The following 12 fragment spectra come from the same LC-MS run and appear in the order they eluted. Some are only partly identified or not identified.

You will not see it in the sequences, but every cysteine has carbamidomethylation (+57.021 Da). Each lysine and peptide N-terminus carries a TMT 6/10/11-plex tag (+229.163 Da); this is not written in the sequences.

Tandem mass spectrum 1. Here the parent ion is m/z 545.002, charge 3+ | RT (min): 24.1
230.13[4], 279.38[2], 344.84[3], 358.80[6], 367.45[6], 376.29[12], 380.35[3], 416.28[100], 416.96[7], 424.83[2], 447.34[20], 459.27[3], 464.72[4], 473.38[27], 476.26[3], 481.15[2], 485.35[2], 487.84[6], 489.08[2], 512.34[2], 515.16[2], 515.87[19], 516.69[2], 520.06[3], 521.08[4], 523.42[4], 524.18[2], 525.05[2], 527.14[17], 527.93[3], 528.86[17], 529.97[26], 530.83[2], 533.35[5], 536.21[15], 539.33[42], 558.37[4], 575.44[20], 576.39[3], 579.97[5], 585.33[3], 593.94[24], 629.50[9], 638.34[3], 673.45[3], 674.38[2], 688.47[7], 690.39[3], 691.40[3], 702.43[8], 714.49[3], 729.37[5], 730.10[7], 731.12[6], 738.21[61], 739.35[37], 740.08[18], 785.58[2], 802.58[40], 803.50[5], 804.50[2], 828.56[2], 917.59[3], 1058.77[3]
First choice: KEDNIQAK (prob. 99%)
Ion assignments:
376.29 → y1
447.34 → y2
575.44 → y3
344.84 → y4^2
802.58 → y5
917.59 → y6
459.27 → y6^2
358.80 → b2^2
416.28 → b3^2
473.38 → b4^2
1058.77 → b5
529.97 → b5^2
593.94 → b6^2
629.50 → b7^2
558.37 → y3-NH3
539.33 → parent-H2O^3
576.39 → y3 isotope

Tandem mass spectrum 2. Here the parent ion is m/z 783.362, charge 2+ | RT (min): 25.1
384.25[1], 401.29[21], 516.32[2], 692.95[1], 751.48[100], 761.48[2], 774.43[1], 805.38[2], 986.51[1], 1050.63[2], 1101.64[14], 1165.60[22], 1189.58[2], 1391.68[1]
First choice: M[+15.9949]AALECEDPER (prob. 99%)
Ion assignments:
401.29 → y3
516.32 → y4
805.38 → y6
1189.58 → y10
761.48 → b5
1050.63 → b7
1165.60 → b8
1391.68 → b10
384.25 → y3-NH3
1101.64 → y9-NH3

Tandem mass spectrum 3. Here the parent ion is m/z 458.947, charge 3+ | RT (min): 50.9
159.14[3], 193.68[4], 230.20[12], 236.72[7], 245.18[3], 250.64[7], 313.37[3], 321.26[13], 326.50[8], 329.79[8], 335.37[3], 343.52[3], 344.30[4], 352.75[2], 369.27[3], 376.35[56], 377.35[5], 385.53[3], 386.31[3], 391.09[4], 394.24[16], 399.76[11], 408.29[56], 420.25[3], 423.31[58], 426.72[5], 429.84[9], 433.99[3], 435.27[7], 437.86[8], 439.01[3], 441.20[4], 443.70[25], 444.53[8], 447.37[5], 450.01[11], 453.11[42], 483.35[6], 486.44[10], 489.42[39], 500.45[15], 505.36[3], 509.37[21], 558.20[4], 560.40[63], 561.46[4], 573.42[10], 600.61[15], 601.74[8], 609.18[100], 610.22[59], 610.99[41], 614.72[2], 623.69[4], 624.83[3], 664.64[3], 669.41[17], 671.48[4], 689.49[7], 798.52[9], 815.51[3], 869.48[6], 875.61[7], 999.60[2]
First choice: RNWEALK (prob. 99%)
Ion assignments:
376.35 → y1
489.42 → y2
560.40 → y3
689.49 → y4
875.61 → y5
386.31 → b1
815.51 → b4
408.29 → b4^2
443.70 → b5^2
999.60 → b6
486.44 → y6-H2O^2
483.35 → b2-NH3
669.41 → b3-NH3
500.45 → b2 or b6^2
453.11 → parent-H2O^3
159.14 → Imm-W
377.35 → y1 isotope
561.46 → y3 isotope

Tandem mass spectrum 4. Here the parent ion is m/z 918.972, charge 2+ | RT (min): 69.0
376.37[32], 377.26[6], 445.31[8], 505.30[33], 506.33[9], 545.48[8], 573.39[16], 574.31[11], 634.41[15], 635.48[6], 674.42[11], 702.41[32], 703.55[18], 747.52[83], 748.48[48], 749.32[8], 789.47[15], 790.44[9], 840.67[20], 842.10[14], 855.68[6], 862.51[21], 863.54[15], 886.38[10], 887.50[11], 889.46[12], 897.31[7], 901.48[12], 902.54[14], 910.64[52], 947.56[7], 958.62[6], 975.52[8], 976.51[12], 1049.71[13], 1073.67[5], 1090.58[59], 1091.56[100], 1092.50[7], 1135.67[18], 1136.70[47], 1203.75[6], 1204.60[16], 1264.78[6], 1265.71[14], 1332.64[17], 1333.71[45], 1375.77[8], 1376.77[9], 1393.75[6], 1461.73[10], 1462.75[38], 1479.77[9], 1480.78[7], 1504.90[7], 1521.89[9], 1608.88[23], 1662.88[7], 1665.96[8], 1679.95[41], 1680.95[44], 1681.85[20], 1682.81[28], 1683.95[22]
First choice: SQQESWDLEEK (prob. 99%)
Ion assignments:
376.37 → y1
505.30 → y2
634.41 → y3
747.52 → y4
862.51 → y5
1135.67 → y7
1264.78 → y8
445.31 → b2
573.39 → b3
702.41 → b4
789.47 → b5
975.52 → b6
1090.58 → b7
1203.75 → b8
1332.64 → b9
1461.73 → b10
1375.77 → y9-NH3
958.62 → b6-NH3
1073.67 → b7-NH3
545.48 → a3
674.42 → a4
947.56 → a6
377.26 → y1 isotope
506.33 → y2 isotope
635.48 → y3 isotope
703.55 → b4 isotope
748.48 → y4 isotope
790.44 → b5 isotope
863.54 → y5 isotope

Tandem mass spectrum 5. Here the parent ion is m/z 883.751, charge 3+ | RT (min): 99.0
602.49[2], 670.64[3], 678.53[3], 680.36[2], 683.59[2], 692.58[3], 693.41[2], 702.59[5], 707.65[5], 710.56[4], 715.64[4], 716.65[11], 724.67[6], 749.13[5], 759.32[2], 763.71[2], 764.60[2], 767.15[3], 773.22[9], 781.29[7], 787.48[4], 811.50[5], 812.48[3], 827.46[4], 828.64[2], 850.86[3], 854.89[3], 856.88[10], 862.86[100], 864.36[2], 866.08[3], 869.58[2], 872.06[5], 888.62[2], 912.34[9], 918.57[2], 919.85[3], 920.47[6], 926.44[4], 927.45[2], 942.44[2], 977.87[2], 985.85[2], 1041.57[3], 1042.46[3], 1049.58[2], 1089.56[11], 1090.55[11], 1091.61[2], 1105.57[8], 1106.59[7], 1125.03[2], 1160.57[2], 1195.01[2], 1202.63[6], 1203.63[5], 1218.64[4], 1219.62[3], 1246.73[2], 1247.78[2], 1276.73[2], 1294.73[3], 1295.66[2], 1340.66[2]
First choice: TATVGGAMMGSTHIYDM[+15.9949]STVMSR (prob. 75%) / TATVGGAMMGSTHIYDMSTVM[+15.9949]SR (prob. 15%) / TATVGGAMM[+15.9949]GSTHIYDMSTVMSR (prob. 5%)
These differ only in where the modification sits.
Ion assignments (best match):
827.46 → y7
1105.57 → y9
1218.64 → y10
678.53 → y11^2
602.49 → b4
787.48 → b7
918.57 → b8
1294.73 → b12
773.22 → b14^2
912.34 → b16^2
1089.56 → b10-NH3
716.65 → b13^2 or y20^3
828.64 → y7 isotope
1219.62 → y10 isotope
1295.66 → b12 isotope

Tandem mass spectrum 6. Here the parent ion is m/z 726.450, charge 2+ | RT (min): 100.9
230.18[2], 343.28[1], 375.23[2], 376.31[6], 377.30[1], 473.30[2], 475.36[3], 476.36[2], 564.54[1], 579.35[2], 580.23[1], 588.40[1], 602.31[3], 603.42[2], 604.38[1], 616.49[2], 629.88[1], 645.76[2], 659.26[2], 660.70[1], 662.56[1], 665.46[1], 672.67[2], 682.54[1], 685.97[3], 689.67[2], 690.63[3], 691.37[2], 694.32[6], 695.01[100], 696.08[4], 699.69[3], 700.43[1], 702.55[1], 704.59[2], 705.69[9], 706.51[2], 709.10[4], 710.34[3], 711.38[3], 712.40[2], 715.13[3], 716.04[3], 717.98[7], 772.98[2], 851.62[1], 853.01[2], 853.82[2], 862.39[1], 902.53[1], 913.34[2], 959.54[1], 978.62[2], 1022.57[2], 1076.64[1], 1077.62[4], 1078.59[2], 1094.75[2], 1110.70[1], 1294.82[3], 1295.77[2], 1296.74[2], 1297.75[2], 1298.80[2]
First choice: LSSVM[+15.9949]TIVK (prob. 90%)
Ion assignments:
376.31 → y1
475.36 → y2
689.67 → y4
672.67 → y4-NH3
377.30 → y1 isotope

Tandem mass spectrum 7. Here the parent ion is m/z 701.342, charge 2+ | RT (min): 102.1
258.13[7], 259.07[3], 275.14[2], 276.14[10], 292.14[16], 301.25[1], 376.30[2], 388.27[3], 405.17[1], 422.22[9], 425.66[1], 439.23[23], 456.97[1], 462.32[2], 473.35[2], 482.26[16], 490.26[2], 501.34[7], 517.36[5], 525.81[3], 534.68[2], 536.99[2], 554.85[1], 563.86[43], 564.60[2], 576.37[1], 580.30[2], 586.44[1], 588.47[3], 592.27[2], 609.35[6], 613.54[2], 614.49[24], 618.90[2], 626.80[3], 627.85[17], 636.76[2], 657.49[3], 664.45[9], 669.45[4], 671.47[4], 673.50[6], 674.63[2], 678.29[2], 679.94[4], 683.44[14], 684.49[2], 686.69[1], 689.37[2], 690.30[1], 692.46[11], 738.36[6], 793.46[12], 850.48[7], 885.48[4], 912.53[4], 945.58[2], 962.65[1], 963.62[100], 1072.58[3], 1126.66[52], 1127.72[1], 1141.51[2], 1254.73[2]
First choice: SAEFEGLYQE (prob. 99%)
Ion assignments:
276.14 → y2
439.23 → y3
609.35 → y5
738.36 → y6
885.48 → y7
388.27 → b2
517.36 → b3
664.45 → b4
793.46 → b5
850.48 → b6
963.62 → b7
1126.66 → b8
1254.73 → b9
258.13 → y2-H2O
422.22 → y3-NH3
692.46 → parent-H2O^2
1127.72 → b8 isotope

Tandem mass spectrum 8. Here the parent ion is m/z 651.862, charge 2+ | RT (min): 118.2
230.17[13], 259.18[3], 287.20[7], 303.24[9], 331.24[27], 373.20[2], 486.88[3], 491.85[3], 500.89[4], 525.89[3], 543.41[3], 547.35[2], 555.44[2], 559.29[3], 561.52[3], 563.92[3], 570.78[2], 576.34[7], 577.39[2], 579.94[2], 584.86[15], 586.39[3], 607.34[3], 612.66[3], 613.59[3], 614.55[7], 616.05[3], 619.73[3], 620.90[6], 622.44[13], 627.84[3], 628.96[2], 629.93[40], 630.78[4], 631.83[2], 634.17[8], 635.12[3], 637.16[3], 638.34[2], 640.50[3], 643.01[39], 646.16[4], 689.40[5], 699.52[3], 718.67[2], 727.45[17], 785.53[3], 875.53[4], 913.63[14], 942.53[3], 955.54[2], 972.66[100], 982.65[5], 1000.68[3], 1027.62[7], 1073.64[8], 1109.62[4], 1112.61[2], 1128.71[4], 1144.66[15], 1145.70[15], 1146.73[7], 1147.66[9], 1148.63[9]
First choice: TPWLWNTR (prob. 99%)
Ion assignments:
576.34 → y4
689.40 → y5
875.53 → y6
972.66 → y7
486.88 → y7^2
331.24 → b1
614.55 → b3
727.45 → b4
913.63 → b5
1027.62 → b6
1128.71 → b7
259.18 → y2-NH3
373.20 → y3-NH3
559.29 → y4-NH3
955.54 → y7-NH3
303.24 → a1
586.39 → a3
699.52 → a4
643.01 → parent-H2O^2
577.39 → y4 isotope

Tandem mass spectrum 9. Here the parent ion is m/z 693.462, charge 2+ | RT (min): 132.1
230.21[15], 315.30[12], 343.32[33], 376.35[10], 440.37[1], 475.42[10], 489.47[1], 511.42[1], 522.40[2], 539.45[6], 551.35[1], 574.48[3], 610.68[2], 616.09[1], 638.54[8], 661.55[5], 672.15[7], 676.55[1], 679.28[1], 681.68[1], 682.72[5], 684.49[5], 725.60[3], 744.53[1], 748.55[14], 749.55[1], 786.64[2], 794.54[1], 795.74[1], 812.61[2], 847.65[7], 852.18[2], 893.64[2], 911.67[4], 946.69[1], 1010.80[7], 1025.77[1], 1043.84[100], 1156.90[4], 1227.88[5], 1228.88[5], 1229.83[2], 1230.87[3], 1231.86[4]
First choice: LPVVSSVVK (prob. 99%)
Ion assignments:
376.35 → y1
475.42 → y2
574.48 → y3
661.55 → y4
748.55 → y5
847.65 → y6
1043.84 → y8
343.32 → b1
440.37 → b2
539.45 → b3
638.54 → b4
725.60 → b5
812.61 → b6
911.67 → b7
1010.80 → b8
1025.77 → y8-H2O
794.54 → b6-H2O
893.64 → b7-H2O
315.30 → a1
511.42 → a3
684.49 → parent-H2O^2
749.55 → y5 isotope

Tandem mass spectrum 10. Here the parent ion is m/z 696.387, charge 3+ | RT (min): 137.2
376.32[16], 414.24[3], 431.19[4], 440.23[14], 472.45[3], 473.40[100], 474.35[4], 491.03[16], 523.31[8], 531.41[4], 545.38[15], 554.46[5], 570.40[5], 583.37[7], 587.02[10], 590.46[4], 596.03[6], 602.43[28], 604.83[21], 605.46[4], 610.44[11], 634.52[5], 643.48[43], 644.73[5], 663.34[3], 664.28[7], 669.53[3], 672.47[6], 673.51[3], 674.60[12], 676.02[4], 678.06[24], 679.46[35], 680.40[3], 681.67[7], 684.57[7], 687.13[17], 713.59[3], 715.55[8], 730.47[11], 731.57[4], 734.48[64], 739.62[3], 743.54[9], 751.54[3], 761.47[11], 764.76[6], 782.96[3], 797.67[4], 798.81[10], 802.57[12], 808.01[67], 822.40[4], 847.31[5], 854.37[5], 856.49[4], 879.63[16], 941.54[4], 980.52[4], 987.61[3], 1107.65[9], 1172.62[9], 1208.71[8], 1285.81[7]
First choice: ALMESPEGQLSLEPK (prob. 99%)
Ion assignments:
376.32 → y1
473.40 → y2
602.43 → y3
715.55 → y4
802.57 → y5
545.38 → b3
761.47 → b5
987.61 → b7
1172.62 → b9
587.02 → b9^2
1285.81 → b10
643.48 → b10^2
687.13 → b11^2
808.01 → b13^2
856.49 → b14^2
678.06 → b11-H2O^2
734.48 → b12-H2O^2
743.54 → b12^2 or b5-H2O
474.35 → y2 isotope

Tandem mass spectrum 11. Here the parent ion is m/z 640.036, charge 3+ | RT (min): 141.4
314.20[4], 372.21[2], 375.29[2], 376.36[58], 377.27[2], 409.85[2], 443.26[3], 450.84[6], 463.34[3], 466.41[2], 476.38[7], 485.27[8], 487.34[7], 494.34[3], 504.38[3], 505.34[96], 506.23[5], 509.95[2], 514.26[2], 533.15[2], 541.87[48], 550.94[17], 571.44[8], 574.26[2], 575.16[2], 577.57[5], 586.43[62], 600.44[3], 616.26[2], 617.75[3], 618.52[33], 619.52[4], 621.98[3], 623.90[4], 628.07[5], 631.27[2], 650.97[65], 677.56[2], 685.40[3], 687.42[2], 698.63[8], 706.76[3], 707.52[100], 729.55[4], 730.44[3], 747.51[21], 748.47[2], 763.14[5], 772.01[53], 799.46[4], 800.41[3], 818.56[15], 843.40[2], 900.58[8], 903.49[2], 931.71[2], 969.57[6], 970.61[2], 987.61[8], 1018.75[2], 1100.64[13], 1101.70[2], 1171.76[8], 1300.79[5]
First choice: DIINNTSLAELEK (prob. 99%)
Ion assignments:
376.36 → y1
505.34 → y2
618.52 → y3
747.51 → y4
818.56 → y5
409.85 → y5^2
931.71 → y6
466.41 → y6^2
1018.75 → y7
509.95 → y7^2
571.44 → b3
685.40 → b4
799.46 → b5
900.58 → b6
450.84 → b6^2
987.61 → b7
494.34 → b7^2
1100.64 → b8
550.94 → b8^2
1171.76 → b9
586.43 → b9^2
1300.79 → b10
650.97 → b10^2
707.52 → b11^2
772.01 → b12^2
487.34 → y2-H2O
600.44 → y3-H2O
729.55 → y4-H2O
969.57 → b7-H2O
541.87 → b8-H2O^2
698.63 → b11-H2O^2
377.27 → y1 isotope
506.23 → y2 isotope
619.52 → y3 isotope
748.47 → y4 isotope
800.41 → b5 isotope

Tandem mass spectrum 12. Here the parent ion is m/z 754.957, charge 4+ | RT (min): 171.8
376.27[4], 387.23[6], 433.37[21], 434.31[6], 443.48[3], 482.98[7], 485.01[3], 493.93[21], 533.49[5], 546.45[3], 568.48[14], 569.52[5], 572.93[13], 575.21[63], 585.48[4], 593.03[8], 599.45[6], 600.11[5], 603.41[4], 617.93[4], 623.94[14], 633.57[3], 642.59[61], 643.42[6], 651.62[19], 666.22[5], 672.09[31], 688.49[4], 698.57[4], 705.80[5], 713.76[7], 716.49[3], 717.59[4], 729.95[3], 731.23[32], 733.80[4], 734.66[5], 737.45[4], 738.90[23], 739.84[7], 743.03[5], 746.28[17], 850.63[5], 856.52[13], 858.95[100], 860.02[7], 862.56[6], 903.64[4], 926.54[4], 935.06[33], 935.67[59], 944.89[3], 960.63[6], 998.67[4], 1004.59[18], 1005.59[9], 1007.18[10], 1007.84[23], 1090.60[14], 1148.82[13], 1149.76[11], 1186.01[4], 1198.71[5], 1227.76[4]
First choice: IGSNNSTTPTVPLKPPPPLTLGK (prob. 90%)
Ion assignments:
376.27 → y1
433.37 → y2
546.45 → y3
1148.82 → y9
575.21 → y9^2
858.95 → y12^2
572.93 → y12^3
1007.18 → y15^2
672.09 → y15^3
903.64 → b7
1004.59 → b8
651.62 → b11^2
935.06 → b14^2
642.59 → b11-H2O^2
434.31 → y2 isotope
1005.59 → b8 isotope
1149.76 → y9 isotope

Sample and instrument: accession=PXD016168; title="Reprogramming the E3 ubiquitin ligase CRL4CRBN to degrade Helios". Species sampled: Homo sapiens. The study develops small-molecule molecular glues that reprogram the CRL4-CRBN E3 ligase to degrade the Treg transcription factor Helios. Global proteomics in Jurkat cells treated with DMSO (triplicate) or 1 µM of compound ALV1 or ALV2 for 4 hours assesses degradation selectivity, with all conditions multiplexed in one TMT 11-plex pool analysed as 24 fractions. Experimental condition: run type: fraction series; strain: Jurkat; material: cells; health: T-cell acute lymphoblastic leukemia cell line; time: 4 hours; tmt channels: vehicle (DMSO) x3, ALV1 1 µM, ALV2 1 µM; fraction: 16. Cleavage enzyme: trypsin. Acquisition: CID on Orbitrap Fusion Lumos. The fragment scans are low resolution (about ±0.5 m/z).